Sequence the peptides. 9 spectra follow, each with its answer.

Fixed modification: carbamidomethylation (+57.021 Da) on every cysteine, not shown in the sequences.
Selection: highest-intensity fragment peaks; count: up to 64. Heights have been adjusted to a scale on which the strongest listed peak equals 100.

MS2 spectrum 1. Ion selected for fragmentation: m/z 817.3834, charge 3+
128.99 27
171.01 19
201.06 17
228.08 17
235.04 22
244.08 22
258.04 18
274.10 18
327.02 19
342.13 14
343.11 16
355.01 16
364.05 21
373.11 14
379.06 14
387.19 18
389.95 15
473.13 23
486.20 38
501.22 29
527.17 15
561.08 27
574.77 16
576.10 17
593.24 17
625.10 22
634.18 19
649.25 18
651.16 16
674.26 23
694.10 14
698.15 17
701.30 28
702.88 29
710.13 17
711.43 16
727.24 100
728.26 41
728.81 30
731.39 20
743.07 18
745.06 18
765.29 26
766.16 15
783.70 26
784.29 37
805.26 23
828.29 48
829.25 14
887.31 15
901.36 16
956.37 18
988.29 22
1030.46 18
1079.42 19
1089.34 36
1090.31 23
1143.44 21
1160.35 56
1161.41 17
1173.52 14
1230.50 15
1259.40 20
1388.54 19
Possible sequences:
#1 LGFSIDWDKEVATCTPEYYR, probability 90%
Peak labels:
y5 727.24
y9 1160.35
y6 828.29
y5 isotope 728.26
y8 1089.34
y3 501.22
y8 isotope 1090.31
y7 988.29
y5++ 364.05
y10 1259.40
b2 171.01
y11 1388.54
b4-H2O 387.19
y9 isotope 1161.41
y6 isotope 829.25

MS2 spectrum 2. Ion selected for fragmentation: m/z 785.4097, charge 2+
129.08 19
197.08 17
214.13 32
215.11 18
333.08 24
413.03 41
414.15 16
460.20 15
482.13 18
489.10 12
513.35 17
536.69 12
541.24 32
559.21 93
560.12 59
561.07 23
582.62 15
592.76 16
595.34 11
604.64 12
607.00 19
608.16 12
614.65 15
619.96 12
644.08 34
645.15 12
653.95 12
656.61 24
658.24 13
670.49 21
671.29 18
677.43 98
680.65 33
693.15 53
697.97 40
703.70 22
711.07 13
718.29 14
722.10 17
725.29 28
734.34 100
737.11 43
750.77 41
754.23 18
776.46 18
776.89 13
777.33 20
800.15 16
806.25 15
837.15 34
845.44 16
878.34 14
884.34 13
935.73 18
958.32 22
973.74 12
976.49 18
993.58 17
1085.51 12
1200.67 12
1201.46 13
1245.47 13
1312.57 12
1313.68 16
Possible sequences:
#1 QIQELGDKVPEADK, probability 90%
Peak labels:
y5 559.21
a2 214.13
y3 333.08
y9 958.32
y1-H2O 129.08
b4-NH3 482.13
precursor-H2O++ 776.46
b9-H2O 993.58
y8-NH3 or a8 884.34
y6 658.24
y11 1200.67
b5-NH3 595.34

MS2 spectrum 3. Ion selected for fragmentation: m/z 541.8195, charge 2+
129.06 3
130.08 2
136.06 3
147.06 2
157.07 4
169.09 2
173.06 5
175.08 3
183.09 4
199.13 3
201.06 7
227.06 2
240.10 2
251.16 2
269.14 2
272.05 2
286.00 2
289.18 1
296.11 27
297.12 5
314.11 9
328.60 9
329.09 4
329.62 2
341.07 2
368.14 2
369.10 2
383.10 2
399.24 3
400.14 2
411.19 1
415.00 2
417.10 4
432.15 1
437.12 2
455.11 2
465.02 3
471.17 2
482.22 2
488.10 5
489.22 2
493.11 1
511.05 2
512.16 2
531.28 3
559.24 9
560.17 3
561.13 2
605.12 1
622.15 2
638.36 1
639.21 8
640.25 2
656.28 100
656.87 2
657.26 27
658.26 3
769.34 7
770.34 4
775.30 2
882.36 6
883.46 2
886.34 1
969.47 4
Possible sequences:
#1 LSLLPAAQNR, probability 99%
Peak labels:
y6 656.28
b3-H2O 296.11
y5 559.24
y6++ 328.60
b3 314.11
y6-NH3 639.21
y7 769.34
b2 201.06
y8 882.36
a2 173.06
y4 488.10
y9 969.47
y7 isotope 770.34
b2-H2O 183.09
y1-H2O 157.07
y3 417.10
y5 isotope 560.17
a4 399.24
y1 175.08
y4-NH3 471.17
y6-NH3 isotope 640.25
y8 isotope 883.46
y4 isotope 489.22

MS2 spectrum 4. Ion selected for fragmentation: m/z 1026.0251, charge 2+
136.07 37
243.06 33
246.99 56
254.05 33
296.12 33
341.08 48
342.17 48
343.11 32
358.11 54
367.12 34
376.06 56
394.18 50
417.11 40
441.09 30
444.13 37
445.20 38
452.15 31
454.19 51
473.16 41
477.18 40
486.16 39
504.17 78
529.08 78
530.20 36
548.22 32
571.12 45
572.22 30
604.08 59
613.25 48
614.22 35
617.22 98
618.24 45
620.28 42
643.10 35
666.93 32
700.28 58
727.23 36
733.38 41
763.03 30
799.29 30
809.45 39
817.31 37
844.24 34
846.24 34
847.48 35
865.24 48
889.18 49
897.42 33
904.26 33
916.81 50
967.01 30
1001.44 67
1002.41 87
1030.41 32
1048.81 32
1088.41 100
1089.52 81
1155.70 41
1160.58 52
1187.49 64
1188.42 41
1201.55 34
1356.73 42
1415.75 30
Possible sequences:
#1 YTELEDLVSPSSIIDIEK, probability 99%
Peak labels:
y10 1088.41
y5 617.22
y10 isotope 1089.52
y4 504.17
y9 1001.44
y11 1187.49
b3-H2O 376.06
b2-H2O 246.99
b3 394.18
y5 isotope 618.24
y11 isotope 1188.42
y7 817.31
b7-H2O 846.24
y8 904.26
y13 1415.75

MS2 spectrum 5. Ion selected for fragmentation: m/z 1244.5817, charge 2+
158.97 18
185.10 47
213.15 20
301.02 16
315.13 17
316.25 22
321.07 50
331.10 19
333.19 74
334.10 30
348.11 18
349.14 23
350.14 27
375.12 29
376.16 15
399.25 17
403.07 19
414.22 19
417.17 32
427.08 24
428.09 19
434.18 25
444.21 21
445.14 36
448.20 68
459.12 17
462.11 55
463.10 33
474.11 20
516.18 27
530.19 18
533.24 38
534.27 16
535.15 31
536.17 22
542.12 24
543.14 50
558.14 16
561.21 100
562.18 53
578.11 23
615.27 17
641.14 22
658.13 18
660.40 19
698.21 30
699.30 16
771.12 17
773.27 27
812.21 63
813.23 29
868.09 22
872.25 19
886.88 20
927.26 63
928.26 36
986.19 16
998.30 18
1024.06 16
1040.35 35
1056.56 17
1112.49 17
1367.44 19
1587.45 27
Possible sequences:
#1 VISGGFLVQDTDDTIDNYSDWK, probability 99%
Peak labels:
b6 561.21
y2 333.19
y3 448.20
y6 812.21
y7 927.26
b6-H2O 543.14
a2 185.10
a6 533.24
y7 isotope 928.26
y8 1040.35
y4 535.15
y5 698.21
y6 isotope 813.23
b8 773.27
y13 1587.45
b2 213.15
b5 414.22
imm(W) 158.97
y2-H2O 315.13
y5 isotope 699.30

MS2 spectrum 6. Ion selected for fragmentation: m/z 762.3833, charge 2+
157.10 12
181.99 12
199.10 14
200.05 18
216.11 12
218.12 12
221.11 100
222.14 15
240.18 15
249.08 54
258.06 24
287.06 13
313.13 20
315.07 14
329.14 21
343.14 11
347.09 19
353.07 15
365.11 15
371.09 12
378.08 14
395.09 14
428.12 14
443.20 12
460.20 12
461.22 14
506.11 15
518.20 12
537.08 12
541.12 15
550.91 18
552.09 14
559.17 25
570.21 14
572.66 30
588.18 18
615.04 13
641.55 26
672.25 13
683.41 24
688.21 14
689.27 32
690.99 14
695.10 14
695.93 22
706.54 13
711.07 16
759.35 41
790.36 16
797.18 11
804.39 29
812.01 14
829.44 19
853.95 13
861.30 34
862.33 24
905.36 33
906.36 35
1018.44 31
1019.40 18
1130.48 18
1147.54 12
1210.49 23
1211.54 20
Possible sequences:
#1 TFEQITDTQIEAK, probability 99%
Peak labels:
a2 221.11
b2 249.08
y8 905.36
y6 689.27
y9 1018.44
y7 804.39
y3-H2O 329.14
y3 347.09
y9 isotope 1019.40
y2-H2O 200.05
y5 588.18
b4 506.11
y5-H2O 570.21
b3 378.08
y6-NH3 672.25
y2 218.12
y4-NH3 443.20
y4 460.20

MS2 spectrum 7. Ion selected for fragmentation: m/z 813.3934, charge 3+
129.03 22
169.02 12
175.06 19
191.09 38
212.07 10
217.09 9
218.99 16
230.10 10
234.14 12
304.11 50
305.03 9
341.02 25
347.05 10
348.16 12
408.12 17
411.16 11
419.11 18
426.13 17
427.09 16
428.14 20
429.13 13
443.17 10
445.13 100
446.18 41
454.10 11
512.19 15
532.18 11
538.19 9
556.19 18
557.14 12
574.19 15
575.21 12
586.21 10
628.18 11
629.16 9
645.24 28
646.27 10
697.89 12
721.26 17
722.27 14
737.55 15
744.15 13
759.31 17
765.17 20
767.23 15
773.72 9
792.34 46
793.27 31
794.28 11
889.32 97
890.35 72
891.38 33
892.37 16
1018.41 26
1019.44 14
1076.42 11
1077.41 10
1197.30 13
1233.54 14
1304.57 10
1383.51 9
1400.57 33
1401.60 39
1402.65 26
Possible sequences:
#1 AFSCADNGSKPATLEPFLIDER, probability 99%
Peak labels:
y7++ 445.13
y7 889.32
y2 304.11
y6 792.34
a2 191.09
y12 1400.57
y5 645.24
y8 1018.41
y13++ 765.17
y1 175.06
y3 419.11
b2 218.99
y8 isotope 1019.44
y4 532.18
y5 isotope 646.27

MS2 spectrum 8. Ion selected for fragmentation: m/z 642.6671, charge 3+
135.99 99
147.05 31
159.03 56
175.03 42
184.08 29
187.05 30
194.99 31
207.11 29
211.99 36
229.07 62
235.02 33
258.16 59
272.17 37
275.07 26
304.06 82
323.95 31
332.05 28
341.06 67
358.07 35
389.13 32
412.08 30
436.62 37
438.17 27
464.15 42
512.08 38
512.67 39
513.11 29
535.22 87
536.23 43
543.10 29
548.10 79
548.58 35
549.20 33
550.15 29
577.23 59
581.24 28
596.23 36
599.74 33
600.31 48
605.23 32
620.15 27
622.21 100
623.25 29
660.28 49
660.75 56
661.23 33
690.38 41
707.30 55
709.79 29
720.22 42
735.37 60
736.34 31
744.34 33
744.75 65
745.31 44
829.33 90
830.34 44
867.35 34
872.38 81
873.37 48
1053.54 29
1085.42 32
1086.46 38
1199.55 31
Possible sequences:
#1 NNEAWLLNVHISPYQK, probability 99%
Peak labels:
y5 622.21
imm(Y) 135.99
y4 535.22
y7 872.38
b13++ 744.75
b2 229.07
y6 735.37
imm(W) 159.03
y10++ 600.31
y7 isotope 873.37
b10++ 596.23
b3 358.07
y9 1085.42
y1 147.05
y6 isotope 736.34
y9++ 543.10
y5 isotope 623.25
y3 438.17
y2 275.07

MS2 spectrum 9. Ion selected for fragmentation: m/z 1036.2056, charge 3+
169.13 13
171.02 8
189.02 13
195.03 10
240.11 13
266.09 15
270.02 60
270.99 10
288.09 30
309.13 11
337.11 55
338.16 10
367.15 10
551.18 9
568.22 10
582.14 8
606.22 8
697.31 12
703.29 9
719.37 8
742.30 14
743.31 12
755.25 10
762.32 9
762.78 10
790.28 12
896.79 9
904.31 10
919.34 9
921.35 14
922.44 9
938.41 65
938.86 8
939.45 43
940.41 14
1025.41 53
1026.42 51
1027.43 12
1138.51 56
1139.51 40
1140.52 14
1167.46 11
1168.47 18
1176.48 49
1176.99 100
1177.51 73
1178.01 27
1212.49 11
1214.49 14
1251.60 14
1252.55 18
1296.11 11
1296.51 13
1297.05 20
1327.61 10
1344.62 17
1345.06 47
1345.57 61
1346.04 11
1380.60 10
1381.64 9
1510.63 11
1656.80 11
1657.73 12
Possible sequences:
#1 TSVMPPAAPPTASNKFEEILSPVVGTFYR, probability 99%
Peak labels:
y21++ 1176.99
y8 938.41
b3-H2O 270.02
y10 1138.51
y9 1025.41
y25++ 1345.06
y10 isotope 1139.51
b3 288.09
b25-NH3++ or b25-H2O++ 1252.55
y8-NH3 or a10 921.35
y6 742.30
y11 1251.60
b2 189.02
y24++ 1296.51
b16-H2O++ 790.28
y14 isotope 1657.73
y14 1656.80
y22++ 1212.49
y4-H2O 568.22
b8 755.25
y12 1380.60
y12 isotope 1381.64
b18-H2O++ 919.34
y25+++ 896.79
b2-H2O 171.02

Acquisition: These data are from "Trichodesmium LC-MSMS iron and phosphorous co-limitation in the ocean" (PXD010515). organism=Trichodesmium erythraeum IMS101. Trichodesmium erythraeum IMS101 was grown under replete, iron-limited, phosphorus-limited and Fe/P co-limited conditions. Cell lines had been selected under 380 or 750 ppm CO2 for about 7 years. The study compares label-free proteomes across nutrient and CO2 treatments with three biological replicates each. Sample conditions: strain: IMS101. Protease: trypsin. Data were collected on Orbitrap Fusion. The fragment scans are low resolution (about ±0.5 m/z).